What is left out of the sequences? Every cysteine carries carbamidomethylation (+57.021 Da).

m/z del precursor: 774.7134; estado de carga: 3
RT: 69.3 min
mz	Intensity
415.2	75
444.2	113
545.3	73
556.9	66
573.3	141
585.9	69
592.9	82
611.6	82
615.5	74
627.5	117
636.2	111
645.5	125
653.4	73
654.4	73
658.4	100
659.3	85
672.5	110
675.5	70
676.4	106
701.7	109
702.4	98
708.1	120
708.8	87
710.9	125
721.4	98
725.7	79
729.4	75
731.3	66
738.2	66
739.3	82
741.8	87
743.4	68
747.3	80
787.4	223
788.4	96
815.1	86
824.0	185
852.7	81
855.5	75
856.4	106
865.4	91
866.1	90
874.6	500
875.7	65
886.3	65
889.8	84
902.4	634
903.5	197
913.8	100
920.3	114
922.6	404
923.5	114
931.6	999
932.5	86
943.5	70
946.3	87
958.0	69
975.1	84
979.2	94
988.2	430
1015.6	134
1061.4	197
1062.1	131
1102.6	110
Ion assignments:
444.2 → y4
573.3 → y5
645.5 → b12-H2O++
658.4 → b6-H2O
672.5 → y6
676.4 → b6
701.7 → y13++ or b13-H2O++
710.9 → b13++
787.4 → y7
788.4 → y7 13C
824.0 → y15++
874.6 → y16++
902.4 → y8
903.5 → y8 13C
920.3 → b8
922.6 → y17-H2O++
931.6 → y17++
988.2 → y18++
1015.6 → y9
1061.4 → y19++
1102.6 → y10
Likeliest peptide: EAFLNTEDKGDSLDS(+27.99)VEALIK (90%)
PTMs: formylation on S15
Formula: C100H160N24O39
Share of listed intensity explained: 59%
Cleavages seen: 13 of 20
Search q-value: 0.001
Measured neutral mass: 2321.118 Da
Stretches of unproven order: E1-A2, E7-D8, K9-D11, A18-K21

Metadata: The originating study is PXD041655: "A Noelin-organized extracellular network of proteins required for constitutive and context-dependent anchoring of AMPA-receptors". Species in the dataset: Mus musculus and Rattus norvegicus. The sample: method: Orbitrap Elite, nanoLC-MS/MS, CID top-10, positive; genotype: wild type; treatment: affinity purification with anti-GluA1-4 antibody mix. The proteins were cleaved with trypsin. These are CID spectra. Low-resolution MS/MS; allow 0.5 m/z on fragment masses.